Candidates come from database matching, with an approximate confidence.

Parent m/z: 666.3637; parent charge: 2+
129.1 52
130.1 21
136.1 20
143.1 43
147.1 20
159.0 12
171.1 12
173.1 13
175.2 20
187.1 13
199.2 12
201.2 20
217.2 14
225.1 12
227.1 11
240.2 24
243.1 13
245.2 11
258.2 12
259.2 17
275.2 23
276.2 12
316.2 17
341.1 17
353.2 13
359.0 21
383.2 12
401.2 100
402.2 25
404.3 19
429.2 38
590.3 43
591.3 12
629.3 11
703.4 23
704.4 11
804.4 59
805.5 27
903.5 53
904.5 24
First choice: [Ammonia-loss]-QFGIVTIGEEKK
Confidence: 99%
Competing matches: nothing close
Modified residues: ammonia loss on the N-terminus; Formula: C61H98N14O19; Mass error: -0.3 ppm; Explained intensity: 60%; Bond coverage: 9 of 11
Assignments:
129.1 → y1-H2O
147.1 → y1
258.2 → y2-NH3
259.2 → b2
275.2 → y2
316.2 → b3
401.2 → a4
404.3 → y3
429.2 → b4
590.3 → y5
591.3 → y5 isotope
629.3 → b6
703.4 → y6
704.4 → y6 isotope
804.4 → y7
805.5 → y7 isotope
903.5 → y8
904.5 → y8 isotope

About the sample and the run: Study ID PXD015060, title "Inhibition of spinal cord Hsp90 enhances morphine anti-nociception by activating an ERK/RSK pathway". Sample from Mus musculus. Recorded for this sample: material: spinal cord lysate; extract: SDS-PAGE gel slice, in-gel trypsin digest. Mass spectrometer: Orbitrap Fusion Lumos. Fragment masses are of low resolution, good to about 0.5 m/z.